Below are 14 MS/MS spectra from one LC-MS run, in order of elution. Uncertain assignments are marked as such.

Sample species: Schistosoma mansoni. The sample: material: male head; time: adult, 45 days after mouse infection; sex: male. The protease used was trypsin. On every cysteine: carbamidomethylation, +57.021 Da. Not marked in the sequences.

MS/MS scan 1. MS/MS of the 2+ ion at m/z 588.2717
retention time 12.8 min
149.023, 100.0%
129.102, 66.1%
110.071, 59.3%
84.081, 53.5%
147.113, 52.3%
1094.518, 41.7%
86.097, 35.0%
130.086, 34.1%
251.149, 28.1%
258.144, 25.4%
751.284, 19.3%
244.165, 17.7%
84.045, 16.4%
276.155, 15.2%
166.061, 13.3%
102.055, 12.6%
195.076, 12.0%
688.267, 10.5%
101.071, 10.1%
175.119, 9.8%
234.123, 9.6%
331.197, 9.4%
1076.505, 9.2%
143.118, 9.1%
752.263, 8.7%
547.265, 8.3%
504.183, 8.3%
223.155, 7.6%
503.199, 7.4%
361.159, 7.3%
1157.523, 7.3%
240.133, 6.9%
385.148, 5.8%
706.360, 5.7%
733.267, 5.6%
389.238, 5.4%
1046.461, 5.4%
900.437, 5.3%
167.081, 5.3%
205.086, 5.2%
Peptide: QM[Oxidation]GHDTTLEK
Probability correct: 0.99
Error: +0.0 ppm; Taxon: Schistosoma mansoni; Neutral mass: 1174.529 Da
Explained peaks:
m/z 129.10: y1-18
m/z 110.07: imm(H)
m/z 84.08: imm(K-17)
m/z 147.11: y1
m/z 86.10: imm(L/I)
m/z 130.09: y1-17
m/z 258.14: y2-18
m/z 84.05: imm(E-18)
m/z 276.16: y2
m/z 102.06: imm(E)
m/z 101.07: a1
m/z 385.15: b7-18^2
m/z 706.36: y6
m/z 389.24: y3
m/z 900.44: y8

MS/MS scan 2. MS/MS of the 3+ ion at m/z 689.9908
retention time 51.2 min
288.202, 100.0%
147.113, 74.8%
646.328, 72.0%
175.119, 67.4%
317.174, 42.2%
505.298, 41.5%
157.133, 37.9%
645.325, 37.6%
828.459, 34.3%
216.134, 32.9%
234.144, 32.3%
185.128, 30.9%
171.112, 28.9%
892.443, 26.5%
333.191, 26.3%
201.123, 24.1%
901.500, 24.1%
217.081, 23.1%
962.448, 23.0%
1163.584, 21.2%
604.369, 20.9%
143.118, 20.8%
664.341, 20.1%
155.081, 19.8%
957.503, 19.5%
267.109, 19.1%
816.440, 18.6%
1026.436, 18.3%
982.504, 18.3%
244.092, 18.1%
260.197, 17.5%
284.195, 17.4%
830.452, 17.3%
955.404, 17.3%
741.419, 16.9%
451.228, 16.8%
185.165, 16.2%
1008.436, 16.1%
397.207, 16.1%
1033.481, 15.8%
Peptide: LASEEM[Oxidation]KDDYEHVSALSK
Probability correct: 0.90
Error: +1.9 ppm; Taxon: Schistosoma mansoni; Neutral mass: 2066.951 Da
Explained peaks:
m/z 147.11: y1
m/z 505.30: y5
m/z 157.13: a2
m/z 216.13: y2-18
m/z 234.14: y2
m/z 185.13: b2
m/z 201.12: y4-17^2
m/z 604.37: y6
m/z 741.42: y7

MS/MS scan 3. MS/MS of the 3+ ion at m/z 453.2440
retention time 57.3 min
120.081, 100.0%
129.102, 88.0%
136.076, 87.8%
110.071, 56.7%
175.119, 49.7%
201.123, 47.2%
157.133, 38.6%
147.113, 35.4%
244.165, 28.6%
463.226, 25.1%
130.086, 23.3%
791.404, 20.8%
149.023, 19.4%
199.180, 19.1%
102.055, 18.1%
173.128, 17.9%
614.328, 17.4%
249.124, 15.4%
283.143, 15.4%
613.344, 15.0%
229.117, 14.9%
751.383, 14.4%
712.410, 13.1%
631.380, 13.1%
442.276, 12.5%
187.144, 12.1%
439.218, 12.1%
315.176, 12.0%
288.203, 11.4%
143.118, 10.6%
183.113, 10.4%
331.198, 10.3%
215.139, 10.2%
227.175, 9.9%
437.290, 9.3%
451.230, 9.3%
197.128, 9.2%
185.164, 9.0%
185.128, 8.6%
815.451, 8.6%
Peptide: ALDDKEIELSPK
Probability correct: 0.90
Error: -2.6 ppm; Taxon: Schistosoma mansoni; Neutral mass: 1356.710 Da
Explained peaks:
m/z 129.10: y1-18
m/z 157.13: a2
m/z 147.11: y1
m/z 244.17: y2
m/z 130.09: y1-17
m/z 102.06: imm(E)
m/z 331.20: y3
m/z 185.13: b2
m/z 815.45: y7

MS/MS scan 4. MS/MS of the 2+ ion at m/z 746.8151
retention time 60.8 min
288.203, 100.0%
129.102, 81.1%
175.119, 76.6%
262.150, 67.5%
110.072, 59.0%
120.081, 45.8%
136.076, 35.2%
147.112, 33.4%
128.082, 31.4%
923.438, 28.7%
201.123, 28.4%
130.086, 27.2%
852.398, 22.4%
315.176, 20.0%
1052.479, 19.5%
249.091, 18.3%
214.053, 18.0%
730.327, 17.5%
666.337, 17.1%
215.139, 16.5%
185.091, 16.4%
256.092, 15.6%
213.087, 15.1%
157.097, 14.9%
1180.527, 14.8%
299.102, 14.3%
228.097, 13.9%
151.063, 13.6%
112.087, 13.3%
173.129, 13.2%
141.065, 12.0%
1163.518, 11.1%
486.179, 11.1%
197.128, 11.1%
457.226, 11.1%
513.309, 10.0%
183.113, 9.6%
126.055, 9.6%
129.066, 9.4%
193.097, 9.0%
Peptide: TM[Oxidation]QEAGEFFM[Oxidation]NR
Probability correct: 0.90
Error: +2.3 ppm; Taxon: Schistosoma mansoni; Neutral mass: 1491.616 Da
Explained peaks:
m/z 175.12: y1
m/z 120.08: imm(F)
m/z 923.44: y8-64
m/z 852.40: y7-64
m/z 1052.48: y9-64
m/z 249.09: b2
m/z 730.33: y5
m/z 666.34: y5-64
m/z 185.09: b2-64
m/z 112.09: imm(R-17)

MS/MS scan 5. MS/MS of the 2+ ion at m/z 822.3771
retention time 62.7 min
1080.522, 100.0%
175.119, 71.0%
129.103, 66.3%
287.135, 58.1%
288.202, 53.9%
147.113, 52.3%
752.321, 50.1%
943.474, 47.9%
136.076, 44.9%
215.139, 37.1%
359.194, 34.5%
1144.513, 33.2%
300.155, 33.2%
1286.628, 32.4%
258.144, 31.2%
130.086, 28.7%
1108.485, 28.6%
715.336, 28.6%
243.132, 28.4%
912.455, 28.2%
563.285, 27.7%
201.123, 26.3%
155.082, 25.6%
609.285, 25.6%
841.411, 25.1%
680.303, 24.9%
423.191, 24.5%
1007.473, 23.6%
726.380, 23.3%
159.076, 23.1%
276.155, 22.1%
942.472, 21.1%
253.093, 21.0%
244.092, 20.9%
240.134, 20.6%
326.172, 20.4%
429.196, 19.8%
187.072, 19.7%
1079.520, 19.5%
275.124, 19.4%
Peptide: ADIEAHDINELM[Oxidation]EK
Probability correct: 0.90
Error: -6.8 ppm; Taxon: Schistosoma mansoni; Neutral mass: 1642.740 Da
Explained peaks:
m/z 129.10: y1-18
m/z 147.11: y1
m/z 752.32: b7
m/z 943.47: y8-64
m/z 359.19: y3-64
m/z 300.16: b3
m/z 258.14: y2-18
m/z 130.09: y1-17
m/z 1108.49: b10
m/z 423.19: y3
m/z 1007.47: y8
m/z 159.08: a2
m/z 276.16: y2
m/z 429.20: b4
m/z 187.07: b2

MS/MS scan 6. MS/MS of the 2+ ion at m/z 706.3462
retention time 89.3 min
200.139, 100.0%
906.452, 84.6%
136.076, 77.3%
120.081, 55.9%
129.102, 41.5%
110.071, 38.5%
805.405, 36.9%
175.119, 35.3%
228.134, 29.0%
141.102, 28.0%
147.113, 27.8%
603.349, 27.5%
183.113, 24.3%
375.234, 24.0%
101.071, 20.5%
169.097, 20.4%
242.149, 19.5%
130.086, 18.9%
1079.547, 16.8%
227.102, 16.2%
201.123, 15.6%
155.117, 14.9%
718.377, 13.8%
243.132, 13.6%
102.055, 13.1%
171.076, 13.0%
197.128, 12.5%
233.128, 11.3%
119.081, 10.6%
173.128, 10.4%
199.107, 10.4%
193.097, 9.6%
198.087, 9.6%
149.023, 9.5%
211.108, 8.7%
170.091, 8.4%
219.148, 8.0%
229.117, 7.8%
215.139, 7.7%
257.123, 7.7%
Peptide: FWRTMGEEISR
Probability correct: 0.60
Next best: something else (prob. 0.40)
Neutral mass: 1410.678 Da
Explained peaks:
m/z 120.08: imm(F)
m/z 175.12: y1
m/z 375.23: y3
m/z 102.06: imm(E)

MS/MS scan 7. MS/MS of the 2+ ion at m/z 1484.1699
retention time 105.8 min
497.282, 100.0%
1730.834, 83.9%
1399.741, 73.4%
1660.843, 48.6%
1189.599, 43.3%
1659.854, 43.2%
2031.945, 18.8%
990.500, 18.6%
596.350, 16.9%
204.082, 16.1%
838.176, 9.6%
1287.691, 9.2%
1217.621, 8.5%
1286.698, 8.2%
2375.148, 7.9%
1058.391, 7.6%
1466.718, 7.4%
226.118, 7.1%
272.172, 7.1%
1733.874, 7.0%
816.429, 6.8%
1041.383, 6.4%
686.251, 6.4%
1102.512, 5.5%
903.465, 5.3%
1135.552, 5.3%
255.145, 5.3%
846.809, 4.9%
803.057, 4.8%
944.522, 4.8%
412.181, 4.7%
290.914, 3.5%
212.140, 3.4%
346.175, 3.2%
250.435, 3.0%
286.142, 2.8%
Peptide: YSPQGENCSGNNPYPIAQSSGYVPGAPR
Probability correct: 0.90
Error: -0.0 ppm; Taxon: Schistosoma mansoni; Neutral mass: 2966.325 Da
Explained peaks:
m/z 497.28: y5
m/z 1399.74: y14
m/z 1189.60: y12
m/z 1659.85: y16
m/z 990.50: y10
m/z 596.35: y6
m/z 226.12: int(PQ)
m/z 272.17: y2
m/z 816.43: y8
m/z 686.25: int(PQGENC)
m/z 903.47: y9
m/z 255.15: y2-17
m/z 412.18: int(PQGE)

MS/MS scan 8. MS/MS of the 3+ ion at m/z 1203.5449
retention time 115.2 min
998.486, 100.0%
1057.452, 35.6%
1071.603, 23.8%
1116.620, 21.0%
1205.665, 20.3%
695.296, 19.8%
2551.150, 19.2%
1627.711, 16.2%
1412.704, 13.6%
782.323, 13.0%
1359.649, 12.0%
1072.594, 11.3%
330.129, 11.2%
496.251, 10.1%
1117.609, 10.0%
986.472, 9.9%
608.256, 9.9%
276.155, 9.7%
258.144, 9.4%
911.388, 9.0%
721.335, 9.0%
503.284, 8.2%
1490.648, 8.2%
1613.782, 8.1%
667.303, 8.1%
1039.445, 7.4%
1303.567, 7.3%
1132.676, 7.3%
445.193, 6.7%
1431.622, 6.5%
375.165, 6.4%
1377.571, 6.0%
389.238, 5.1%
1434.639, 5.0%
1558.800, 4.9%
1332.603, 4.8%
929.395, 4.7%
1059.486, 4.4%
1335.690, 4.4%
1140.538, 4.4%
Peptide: DDVIDHSFQPYNIQTHAHLDEENEEENLEK
Probability correct: 0.90
Error: +4.2 ppm; Taxon: Schistosoma mansoni; Neutral mass: 3607.613 Da
Explained peaks:
m/z 1057.45: b9
m/z 695.30: b6
m/z 1627.71: y13
m/z 782.32: b7
m/z 330.13: b3
m/z 276.16: y2
m/z 258.14: y2-18
m/z 911.39: b8-18
m/z 503.28: y4
m/z 1490.65: y12
m/z 667.30: a6
m/z 1039.45: b9-18
m/z 1431.62: b12
m/z 375.17: int(PYN)
m/z 1377.57: y11
m/z 389.24: y3
m/z 929.40: b8

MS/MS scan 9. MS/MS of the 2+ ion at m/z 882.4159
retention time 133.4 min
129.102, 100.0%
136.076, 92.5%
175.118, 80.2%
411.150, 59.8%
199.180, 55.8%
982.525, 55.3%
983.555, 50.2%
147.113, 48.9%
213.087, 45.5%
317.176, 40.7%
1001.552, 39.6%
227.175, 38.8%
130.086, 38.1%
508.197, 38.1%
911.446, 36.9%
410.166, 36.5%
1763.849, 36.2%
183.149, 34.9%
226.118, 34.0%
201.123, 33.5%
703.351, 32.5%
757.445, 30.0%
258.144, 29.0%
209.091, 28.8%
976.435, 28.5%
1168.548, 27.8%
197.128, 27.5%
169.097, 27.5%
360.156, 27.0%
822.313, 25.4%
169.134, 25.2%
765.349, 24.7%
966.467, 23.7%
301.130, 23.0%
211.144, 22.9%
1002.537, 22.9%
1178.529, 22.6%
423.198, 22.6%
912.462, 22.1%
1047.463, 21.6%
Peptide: QPSDPAWAPDFYIEK
Probability correct: 0.90
Error: -1.7 ppm; Taxon: Schistosoma mansoni; Neutral mass: 1762.817 Da
Explained peaks:
m/z 129.10: y1-18
m/z 136.08: imm(Y)
m/z 411.15: b4-17
m/z 147.11: y1
m/z 130.09: y1-17
m/z 508.20: b5-17
m/z 911.45: y7
m/z 410.17: b4-18
m/z 226.12: b2
m/z 258.14: y2-18
m/z 209.09: b2-17
m/z 1168.55: y9
m/z 360.16: int(PDF)
m/z 765.35: int(PDFYIE)
m/z 1047.46: b10-18

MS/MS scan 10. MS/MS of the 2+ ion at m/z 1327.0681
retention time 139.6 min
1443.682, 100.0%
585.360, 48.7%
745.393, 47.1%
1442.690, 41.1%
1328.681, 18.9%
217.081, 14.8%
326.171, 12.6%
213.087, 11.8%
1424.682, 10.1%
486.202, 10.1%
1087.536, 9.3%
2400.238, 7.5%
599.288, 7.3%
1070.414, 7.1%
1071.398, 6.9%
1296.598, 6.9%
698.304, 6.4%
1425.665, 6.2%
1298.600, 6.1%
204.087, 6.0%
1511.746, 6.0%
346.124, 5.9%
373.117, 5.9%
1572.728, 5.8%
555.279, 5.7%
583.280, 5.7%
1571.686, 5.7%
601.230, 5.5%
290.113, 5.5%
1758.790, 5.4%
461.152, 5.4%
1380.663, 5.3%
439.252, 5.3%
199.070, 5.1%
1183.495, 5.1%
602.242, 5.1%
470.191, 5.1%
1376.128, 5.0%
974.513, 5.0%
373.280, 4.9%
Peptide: GYSEEDNTWEPEENLDCPDLIK
Probability correct: 0.60
Next best: something else (prob. 0.40)
Neutral mass: 2652.122 Da
Explained peaks:
m/z 585.36: y5
m/z 745.39: y6
m/z 1442.69: y12
m/z 326.17: int(PDL)
m/z 1424.68: y12-18
m/z 486.20: int(LDCP)
m/z 1087.54: y9
m/z 1425.67: y12-17
m/z 346.12: int(SEE)
m/z 373.12: int(DCP)
m/z 290.11: b3-18
m/z 461.15: int(SEED)
m/z 439.25: int(PDLI)
m/z 470.19: int(PEEN)
m/z 373.28: y3

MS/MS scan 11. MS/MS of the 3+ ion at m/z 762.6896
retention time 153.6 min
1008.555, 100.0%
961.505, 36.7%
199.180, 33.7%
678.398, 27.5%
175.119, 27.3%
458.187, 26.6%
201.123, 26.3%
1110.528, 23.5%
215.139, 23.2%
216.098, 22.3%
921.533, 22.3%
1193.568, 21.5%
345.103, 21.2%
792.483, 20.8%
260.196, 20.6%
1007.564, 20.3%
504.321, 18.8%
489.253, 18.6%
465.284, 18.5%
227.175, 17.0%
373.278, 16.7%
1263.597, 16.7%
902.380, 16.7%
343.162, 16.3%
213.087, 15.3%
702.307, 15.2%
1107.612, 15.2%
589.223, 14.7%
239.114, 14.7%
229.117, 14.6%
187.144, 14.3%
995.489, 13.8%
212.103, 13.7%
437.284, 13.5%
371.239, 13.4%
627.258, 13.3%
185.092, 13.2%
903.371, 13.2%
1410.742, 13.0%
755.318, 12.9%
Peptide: ETQNFIGHAICLFQDDSYK
Probability correct: 0.60
Next best: something else (prob. 0.40)
Neutral mass: 2285.047 Da
Explained peaks:
m/z 902.38: y7
m/z 213.09: b2-18
m/z 627.26: y5
m/z 755.32: y6

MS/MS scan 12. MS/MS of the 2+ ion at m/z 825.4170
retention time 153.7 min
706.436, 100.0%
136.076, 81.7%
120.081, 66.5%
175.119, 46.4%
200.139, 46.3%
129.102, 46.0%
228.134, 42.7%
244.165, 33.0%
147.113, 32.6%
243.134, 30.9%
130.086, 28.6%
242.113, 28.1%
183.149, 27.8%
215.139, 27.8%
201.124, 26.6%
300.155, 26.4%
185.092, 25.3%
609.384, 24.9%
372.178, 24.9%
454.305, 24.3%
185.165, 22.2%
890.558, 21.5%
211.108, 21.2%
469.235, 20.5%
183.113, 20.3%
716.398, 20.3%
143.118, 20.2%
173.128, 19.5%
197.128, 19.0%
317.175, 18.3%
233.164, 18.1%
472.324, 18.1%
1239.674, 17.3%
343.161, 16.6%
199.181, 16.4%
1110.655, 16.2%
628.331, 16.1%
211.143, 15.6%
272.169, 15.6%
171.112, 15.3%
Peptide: NLDYTDVLAQLQEK
Probability correct: 0.90
Error: -6.9 ppm; Taxon: Schistosoma mansoni; Neutral mass: 1648.819 Da
Explained peaks:
m/z 136.08: imm(Y)
m/z 200.14: a2
m/z 129.10: y1-18
m/z 228.13: b2
m/z 147.11: y1
m/z 130.09: y1-17
m/z 211.11: b2-17
m/z 716.40: y6
m/z 343.16: b3
m/z 628.33: y5-17

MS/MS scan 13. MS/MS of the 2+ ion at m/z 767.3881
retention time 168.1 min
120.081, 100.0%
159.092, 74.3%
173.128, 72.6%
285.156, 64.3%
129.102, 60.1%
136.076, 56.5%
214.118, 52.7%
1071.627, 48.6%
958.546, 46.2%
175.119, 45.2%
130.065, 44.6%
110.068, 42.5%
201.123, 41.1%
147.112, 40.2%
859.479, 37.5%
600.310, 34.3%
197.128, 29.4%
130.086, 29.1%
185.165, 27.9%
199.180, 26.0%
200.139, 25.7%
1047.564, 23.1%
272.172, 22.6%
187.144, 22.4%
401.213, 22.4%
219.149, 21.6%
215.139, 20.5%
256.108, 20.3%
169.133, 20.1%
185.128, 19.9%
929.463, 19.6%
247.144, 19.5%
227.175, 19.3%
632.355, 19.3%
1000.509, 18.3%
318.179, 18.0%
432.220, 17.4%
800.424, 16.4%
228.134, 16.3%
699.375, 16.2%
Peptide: WSLTGAMELLNGNK
Probability correct: 0.60
Next best: something else (prob. 0.40)
Neutral mass: 1532.762 Da
Explained peaks:
m/z 159.09: imm(W)
m/z 129.10: y1-18
m/z 147.11: y1
m/z 130.09: y1-17
m/z 256.11: b2-18
m/z 318.18: y3
m/z 432.22: y4

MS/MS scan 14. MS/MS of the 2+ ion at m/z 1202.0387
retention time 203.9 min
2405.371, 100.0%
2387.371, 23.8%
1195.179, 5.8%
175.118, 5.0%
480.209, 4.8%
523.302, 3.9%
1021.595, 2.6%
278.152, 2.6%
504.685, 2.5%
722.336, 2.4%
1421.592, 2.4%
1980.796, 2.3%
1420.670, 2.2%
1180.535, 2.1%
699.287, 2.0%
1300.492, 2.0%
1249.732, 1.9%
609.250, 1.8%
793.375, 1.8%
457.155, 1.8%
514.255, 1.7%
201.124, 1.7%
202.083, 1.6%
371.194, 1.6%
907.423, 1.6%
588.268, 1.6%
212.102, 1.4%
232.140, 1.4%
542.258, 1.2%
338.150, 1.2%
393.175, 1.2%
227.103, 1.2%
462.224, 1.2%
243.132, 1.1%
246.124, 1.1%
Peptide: NSSSGSWFIQELCNALESDMK
Probability correct: 0.90
Error: +4.6 ppm; Taxon: Schistosoma mansoni; Neutral mass: 2402.063 Da
Explained peaks:
m/z 480.21: y4
m/z 278.15: y2
m/z 722.34: y6
m/z 1180.54: y10
m/z 609.25: y5
m/z 793.38: y7
m/z 202.08: b2
m/z 907.42: y8
m/z 393.18: y3